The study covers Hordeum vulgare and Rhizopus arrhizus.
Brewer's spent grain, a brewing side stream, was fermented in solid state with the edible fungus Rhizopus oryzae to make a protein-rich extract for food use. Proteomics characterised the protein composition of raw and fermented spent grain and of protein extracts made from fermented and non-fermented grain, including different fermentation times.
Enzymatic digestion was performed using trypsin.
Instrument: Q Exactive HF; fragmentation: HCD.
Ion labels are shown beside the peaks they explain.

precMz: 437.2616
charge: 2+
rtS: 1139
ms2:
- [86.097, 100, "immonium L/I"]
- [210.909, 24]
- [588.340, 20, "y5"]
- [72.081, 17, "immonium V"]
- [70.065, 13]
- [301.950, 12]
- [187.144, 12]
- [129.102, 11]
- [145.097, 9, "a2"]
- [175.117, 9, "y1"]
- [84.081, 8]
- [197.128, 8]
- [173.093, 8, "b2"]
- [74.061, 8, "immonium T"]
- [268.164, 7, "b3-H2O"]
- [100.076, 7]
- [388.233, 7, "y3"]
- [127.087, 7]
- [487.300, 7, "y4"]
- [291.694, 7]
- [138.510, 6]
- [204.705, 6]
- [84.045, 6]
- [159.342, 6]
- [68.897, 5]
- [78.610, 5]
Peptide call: ATITVVNR
Estimated probability: 90%
Runners-up: ATLTAIQR (10%)
PTMs: none
Molecular formula: C37H68N12O12
Bond coverage: 5 of 7